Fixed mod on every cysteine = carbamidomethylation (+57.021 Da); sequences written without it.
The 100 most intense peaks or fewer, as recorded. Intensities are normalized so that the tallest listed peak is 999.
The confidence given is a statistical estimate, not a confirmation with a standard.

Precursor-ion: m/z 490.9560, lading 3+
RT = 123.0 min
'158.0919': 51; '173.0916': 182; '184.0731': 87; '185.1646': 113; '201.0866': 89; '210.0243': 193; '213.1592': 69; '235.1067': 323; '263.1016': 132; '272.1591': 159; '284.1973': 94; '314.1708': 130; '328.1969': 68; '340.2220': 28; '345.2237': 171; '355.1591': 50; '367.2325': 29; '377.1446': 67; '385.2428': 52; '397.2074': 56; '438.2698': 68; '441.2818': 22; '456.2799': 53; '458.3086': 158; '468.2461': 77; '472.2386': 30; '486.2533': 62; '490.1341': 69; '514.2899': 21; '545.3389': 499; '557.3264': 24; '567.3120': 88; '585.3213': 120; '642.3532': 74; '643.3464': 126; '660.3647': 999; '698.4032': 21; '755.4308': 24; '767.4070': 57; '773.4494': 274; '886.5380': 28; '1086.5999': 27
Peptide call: TAVLAELLN(deam)SLGLR [near certain]
PTMs: deamidation on N9
Calculated monoisotopic mass: 1469.8453 Da
Bond coverage: 10 of 13
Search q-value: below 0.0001
Protein: Angiotensinogen (ANGT, B5X4A7)
Location: 82-95
Neutral mass: 1469.846 Da
Residues whose order the peaks leave open: T1-A2, G12-R14
Labelled peaks:
158.0919 → y1-NH3
173.0916 → b2
185.1646 → int(VL-CO)
201.0866 → int(AE)
213.1592 → int(VL)
272.1591 → b3
284.1973 → int(AVL)
314.1708 → int(LAE)
328.1969 → y3-NH3
345.2237 → y3
367.2325 → b4-H2O
385.2428 → b4
438.2698 → b5-H2O
441.2818 → y4-NH3
456.2799 → b5
458.3086 → y4
545.3389 → y5
557.3264 → a6
567.3120 → b6-H2O
585.3213 → b6
642.3532 → y6-H2O
660.3647 → y6
698.4032 → b7
755.4308 → y7-H2O
773.4494 → y7
886.5380 → y8

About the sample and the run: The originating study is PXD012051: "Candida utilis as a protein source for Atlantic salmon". The biological material was derived from Salmo salar. Sample conditions: material: blood plasma. The sample was digested using trypsin. The peptides were measured on Q Exactive.